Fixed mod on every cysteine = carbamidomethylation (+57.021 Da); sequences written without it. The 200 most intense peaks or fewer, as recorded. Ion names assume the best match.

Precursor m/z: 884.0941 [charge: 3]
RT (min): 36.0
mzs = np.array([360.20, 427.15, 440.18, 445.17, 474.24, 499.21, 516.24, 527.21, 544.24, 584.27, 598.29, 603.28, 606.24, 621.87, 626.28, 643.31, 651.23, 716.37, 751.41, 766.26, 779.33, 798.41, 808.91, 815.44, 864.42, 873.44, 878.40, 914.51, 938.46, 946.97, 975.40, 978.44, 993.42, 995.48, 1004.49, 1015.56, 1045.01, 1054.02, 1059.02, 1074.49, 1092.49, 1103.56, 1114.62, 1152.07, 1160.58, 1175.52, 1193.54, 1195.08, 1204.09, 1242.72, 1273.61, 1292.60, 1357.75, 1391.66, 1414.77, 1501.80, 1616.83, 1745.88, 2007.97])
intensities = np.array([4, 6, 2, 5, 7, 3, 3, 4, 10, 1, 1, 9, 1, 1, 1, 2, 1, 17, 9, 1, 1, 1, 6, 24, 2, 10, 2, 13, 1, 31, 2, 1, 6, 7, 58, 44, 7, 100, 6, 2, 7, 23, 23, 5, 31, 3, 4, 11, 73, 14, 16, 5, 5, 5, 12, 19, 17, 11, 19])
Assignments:
1054.02  y19^2+
1204.09  y22^2+
1004.49  y18^2+
1015.56  y9
1160.58  y21^2+
946.97  y17^2+
815.44  y7
1103.56  y20^2+
1114.62  y10
1501.80  y14
2007.97  y18
716.37  y6
1616.83  y15
1242.72  y11
914.51  y8
1414.77  y13
1745.88  y16
1195.08  y22-H2O^2+
544.24  b5
873.44  y16^2+
751.41  y14^2+
603.28  y5
1045.01  y19-H2O^2+
995.48  y18-H2O^2+
474.24  y4
808.91  y15^2+
445.17  b4
1357.75  y12
1152.07  y21-NH3^2+
527.21  b5-NH3
360.20  y3
516.24  a5
643.31  b6
621.87  y11^2+
938.46  y17-NH3^2+
626.28  b6-NH3
798.41  y7-NH3
Sequence: NESNVVDFEDSGDKVTVVLENGQR
Reliability: 99%
Alternatives: n/a
Modified residues: none | Molecular formula: C110H176N32O44 | Precursor error: +3.3 ppm | Matched intensity: 89% | Observed mass: 2649.260 Da

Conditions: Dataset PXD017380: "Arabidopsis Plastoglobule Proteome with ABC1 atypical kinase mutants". Organism of origin: Arabidopsis thaliana. Sample details: strain: Col-0; time: 2.5 weeks growth; medium: soil, 16 hour photoperiod. Digestion protease: trypsin. The instrument used was Q Exactive.